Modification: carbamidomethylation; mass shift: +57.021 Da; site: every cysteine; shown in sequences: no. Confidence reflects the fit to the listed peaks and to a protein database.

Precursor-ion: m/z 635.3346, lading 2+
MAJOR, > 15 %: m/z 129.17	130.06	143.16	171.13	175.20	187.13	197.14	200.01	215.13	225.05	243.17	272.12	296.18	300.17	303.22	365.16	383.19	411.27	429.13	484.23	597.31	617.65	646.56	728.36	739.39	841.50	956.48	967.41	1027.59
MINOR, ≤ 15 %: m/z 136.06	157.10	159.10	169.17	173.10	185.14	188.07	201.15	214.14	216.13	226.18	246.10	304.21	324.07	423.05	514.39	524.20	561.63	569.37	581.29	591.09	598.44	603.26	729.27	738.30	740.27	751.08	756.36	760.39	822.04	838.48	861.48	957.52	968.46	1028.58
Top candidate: ELADIMLTHAR - 99%
PTMs: none
Chemical formula: C54H92N16O17S
Calculated monoisotopic mass: 1268.6547 Da
Matched intensity: 51%
Backbone bonds with an ion: 9 of 10
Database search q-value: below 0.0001
Protein match: Anthranilate phosphoribosyltransferase (trpD, A0R048)
Residues: 75-85
Observed mass: 1268.655 Da
Order not fixed by the main ion series: E1-L2
Explained peaks: y1 (175.20), y2 (246.10), y3 (383.19), y4 (484.23), y5 (597.31), y6 (728.36), y7 (841.50), y8 (956.48), y9 (1027.59), y9 2+ (514.39), b2 (243.17), b4 (429.13), y1-H2O (157.10), b2-H2O (225.05), b3-H2O (296.18), b4-H2O (411.27), b5-H2O (524.20), a2 (215.13), y5 iso1 (598.44), y6 iso1 (729.27), y8 iso1 (957.52), y9 iso1 (1028.58)

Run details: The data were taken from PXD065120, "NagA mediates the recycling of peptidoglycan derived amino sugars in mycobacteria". Source organism: Mycolicibacterium smegmatis. Conditions of this sample: material: whole cells; medium: Middlebrook 7H9; time: mid-exponential phase (OD600 0.8); genotype: nagA deletion mutant. Digestion: trypsin. Recorded on Orbitrap Fusion. Fragments were measured at unit resolution, so match them within 0.5 m/z.